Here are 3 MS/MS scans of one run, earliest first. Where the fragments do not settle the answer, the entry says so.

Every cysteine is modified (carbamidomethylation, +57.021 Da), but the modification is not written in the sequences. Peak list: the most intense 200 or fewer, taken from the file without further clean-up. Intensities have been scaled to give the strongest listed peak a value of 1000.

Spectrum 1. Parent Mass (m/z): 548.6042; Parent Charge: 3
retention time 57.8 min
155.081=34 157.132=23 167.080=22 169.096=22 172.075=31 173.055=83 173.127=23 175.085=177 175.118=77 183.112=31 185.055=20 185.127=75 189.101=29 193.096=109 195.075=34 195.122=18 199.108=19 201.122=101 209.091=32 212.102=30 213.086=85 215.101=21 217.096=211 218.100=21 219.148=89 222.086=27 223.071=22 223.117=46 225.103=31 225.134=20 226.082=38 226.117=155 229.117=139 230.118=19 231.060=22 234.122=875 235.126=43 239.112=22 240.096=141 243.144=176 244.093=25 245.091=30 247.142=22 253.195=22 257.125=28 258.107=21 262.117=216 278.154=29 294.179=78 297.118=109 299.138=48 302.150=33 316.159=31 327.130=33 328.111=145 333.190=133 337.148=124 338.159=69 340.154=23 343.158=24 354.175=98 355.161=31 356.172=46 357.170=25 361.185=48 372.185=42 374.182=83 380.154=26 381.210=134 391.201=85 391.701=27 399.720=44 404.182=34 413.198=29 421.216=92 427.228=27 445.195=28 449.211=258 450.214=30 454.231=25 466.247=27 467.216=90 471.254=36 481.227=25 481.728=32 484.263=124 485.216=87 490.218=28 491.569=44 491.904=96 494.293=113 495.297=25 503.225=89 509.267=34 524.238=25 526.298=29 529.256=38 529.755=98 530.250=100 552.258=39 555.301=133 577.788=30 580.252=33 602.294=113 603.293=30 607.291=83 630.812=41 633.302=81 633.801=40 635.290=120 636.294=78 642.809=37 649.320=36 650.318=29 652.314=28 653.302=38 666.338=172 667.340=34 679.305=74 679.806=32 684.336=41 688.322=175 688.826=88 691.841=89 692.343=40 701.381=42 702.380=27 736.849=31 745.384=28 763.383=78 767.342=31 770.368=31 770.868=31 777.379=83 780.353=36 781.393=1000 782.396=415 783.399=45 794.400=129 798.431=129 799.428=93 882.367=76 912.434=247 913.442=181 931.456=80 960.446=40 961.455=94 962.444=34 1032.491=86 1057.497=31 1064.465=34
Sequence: unassigned

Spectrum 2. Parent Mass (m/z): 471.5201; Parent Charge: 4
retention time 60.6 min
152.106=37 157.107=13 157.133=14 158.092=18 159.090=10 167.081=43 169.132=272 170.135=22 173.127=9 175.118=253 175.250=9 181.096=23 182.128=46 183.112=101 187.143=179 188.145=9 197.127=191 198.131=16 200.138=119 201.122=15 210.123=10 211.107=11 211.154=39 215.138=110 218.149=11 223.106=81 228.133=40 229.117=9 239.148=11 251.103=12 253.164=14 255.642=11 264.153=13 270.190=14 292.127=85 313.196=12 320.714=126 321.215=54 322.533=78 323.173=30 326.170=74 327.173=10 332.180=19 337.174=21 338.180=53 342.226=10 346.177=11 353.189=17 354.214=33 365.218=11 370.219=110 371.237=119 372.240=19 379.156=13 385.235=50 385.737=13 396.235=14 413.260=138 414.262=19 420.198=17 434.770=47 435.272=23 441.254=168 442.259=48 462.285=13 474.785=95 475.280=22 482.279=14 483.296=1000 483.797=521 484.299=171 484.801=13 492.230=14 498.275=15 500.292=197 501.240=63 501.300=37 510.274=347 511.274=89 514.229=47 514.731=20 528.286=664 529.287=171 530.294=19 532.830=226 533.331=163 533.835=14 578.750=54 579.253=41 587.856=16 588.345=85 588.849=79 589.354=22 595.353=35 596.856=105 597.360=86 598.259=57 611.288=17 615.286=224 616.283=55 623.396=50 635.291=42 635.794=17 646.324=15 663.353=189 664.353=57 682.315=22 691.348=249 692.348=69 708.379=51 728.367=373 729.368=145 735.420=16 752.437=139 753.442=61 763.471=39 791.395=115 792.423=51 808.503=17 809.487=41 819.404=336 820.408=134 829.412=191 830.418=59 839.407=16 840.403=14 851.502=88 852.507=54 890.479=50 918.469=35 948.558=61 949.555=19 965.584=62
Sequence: unassigned

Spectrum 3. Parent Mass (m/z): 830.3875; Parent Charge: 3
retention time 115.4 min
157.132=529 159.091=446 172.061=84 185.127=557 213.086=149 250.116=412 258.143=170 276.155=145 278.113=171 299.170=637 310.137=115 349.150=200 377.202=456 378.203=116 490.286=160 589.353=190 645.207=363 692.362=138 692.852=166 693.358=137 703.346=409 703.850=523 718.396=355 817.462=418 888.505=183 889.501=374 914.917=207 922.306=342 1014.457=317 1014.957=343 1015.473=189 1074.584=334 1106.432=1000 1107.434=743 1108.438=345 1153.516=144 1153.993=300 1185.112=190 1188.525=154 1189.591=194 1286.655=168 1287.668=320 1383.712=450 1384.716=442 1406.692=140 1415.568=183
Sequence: LANYAEYSGDPPDWAVEVLTEK with a sodium ion in place of a proton (+21.982 Da) (unlocalised)
Posterior probability: 0.90
Fragment annotation: a2 at 157.13 | imm(W) at 159.09 | b2 at 185.13 | internal-DP at 213.09 | internal-NY-CO at 250.12 | y2-H2O at 258.14 | y2 at 276.16 | internal-NY at 278.11 | b3 at 299.17 | internal-DPP at 310.14 | internal-ANY at 349.15 | y3 at 377.20 | y3 isotope at 378.20 | y4 at 490.29 | y5 at 589.35 | y12(2+) at 692.36 | y6 at 718.40 | y7 at 817.46 | y8 at 888.51 | y18(2+) at 1014.46 | y18(2+) isotope at 1014.96 | y9 at 1074.58 | b10 at 1106.43 | b10 isotope at 1107.43 | b10 2nd isotope at 1108.44 | y21(2+) at 1188.53 | y10 at 1189.59 | y11 at 1286.66 | y12 at 1383.71 | y12 isotope at 1384.72 | b13 at 1415.57

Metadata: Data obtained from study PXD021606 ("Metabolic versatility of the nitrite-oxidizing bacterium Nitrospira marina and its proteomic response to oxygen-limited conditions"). The origin of the sample is Nitrospira marina Nb-295. Filtered fixed cells lysed in SDS buffer; tube-gel trypsin digestion with reduction/alkylation; nanoLC C18 160 min gradient on Q Exactive Orbitrap, data-dependent top 15 MS/MS, m/z 380-1580. Conditions of this sample: strain: Nb-295; material: cells. Digestion protease: trypsin. Instrument = Q Exactive.